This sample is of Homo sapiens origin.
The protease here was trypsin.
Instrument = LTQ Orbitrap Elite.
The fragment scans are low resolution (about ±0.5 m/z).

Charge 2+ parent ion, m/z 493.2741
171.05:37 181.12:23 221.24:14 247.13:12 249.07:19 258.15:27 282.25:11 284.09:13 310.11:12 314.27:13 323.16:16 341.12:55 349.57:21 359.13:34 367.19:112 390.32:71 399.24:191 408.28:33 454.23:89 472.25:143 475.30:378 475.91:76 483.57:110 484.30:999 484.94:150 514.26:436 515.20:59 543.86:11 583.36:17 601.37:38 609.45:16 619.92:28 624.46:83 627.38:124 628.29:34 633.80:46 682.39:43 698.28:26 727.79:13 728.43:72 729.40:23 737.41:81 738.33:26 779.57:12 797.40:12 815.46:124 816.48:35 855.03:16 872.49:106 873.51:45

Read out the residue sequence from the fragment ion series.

The precursor's neutral mass is 984.534 Da, given m/z 493.2741 and charge 2+.

y-ion ladder, read starting at the C-terminus, from H2O plus a proton (19.018):
y? 181.12: +162.10 = a gap (residues unknown)
y? 367.19: +186.07 = a gap, perhaps W, or A + D, or E + G, or S + V
y? 514.26: +147.07 = F
y? 627.38: +113.12 = L/I
y? 728.43: +101.05 = T
y? 815.46: +87.03 = S
y? 872.49: +57.03 = G
Subtract the last y ion from the whole peptide (MH+): 113.05 = L/I

Starting from a proton (1.007), the b series reads from the N-terminus:
b2 171.05: +170.04 = a gap, perhaps A + V, or G + L/I
b3 258.15: +87.10 = S
b4 359.13: +100.98 = T
b5 472.25: +113.12 = L/I

Together the steps give LGSTLF[186.07][162.10], with each open stretch written as its mass. Any L could be I.

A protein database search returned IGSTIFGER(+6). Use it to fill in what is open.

186.07 = GE (calculated 186.064)
162.10 = R(+6) (calculated 162.121)
Its calculated mass is 984.534 Da, and the precursor gives 984.534.

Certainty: 99%
Annotation: 171.05 is b(2) | 181.12 is y(1) | 258.15 is b(3) | 341.12 is b(4)-H2O | 359.13 is b(4) | 367.19 is y(3) | 399.24 is y(7)-H2O++ | 408.28 is y(7)++ | 454.23 is b(5)-H2O | 472.25 is b(5) | 484.30 is prec-H2O++ | 514.26 is y(4) | 515.20 is y(4) isotope | 601.37 is b(6)-H2O | 627.38 is y(5) | 628.29 is y(5) isotope | 728.43 is y(6) | 729.40 is y(6) isotope | 815.46 is y(7) | 816.48 is y(7) isotope | 872.49 is y(8) | 873.51 is y(8) isotope